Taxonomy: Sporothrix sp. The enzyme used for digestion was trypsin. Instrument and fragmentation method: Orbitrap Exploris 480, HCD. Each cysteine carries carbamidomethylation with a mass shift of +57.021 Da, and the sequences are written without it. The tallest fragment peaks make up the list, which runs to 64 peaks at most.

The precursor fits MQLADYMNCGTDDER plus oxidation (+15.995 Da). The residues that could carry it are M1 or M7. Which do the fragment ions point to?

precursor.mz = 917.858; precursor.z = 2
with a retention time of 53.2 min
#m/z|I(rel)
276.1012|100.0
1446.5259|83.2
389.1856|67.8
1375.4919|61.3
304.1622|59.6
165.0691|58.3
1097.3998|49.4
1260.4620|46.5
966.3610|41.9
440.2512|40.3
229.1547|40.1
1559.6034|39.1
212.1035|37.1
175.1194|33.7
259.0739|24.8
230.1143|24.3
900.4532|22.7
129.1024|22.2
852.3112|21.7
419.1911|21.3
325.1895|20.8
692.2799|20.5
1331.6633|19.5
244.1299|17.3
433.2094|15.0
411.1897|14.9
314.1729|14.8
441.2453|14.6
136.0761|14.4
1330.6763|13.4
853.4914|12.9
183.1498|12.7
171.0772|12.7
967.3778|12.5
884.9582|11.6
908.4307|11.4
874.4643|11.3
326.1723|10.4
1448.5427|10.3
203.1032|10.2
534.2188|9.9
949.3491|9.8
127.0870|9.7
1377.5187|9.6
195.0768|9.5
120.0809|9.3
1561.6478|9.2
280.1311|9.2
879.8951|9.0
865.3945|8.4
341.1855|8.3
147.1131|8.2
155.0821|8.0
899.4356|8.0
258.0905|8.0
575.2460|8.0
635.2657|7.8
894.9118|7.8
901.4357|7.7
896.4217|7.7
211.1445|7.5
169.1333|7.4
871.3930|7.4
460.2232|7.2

Answer: M1 (M(ox)QLADYMNCGTDDER). Modification at M1 explains b2+ at 276.1012, b3+ at 389.1856 and y12+ at 1446.5259; modification at M7 does not.

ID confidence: 99%
Peak identities:
y1+ 175.1194
y2+ 304.1622
y3+ 419.1911
y4+ 534.2188
y5+ 635.2657
y6+ 692.2799
y7+ 852.3112
y8+ 966.3610
y9+ 1097.3998
y10+ 1260.4620
y11+ 1375.4919
y12+ 1446.5259
y13+ 1559.6034
b2+ 276.1012
b3+ 389.1856
b4+ 460.2232
b5+ 575.2460
b2-CH4SO+ 212.1035
b2-H2O+ 258.0905
b2-NH3+ 259.0739
b3-CH4SO+ 325.1895
immonium Y 136.0761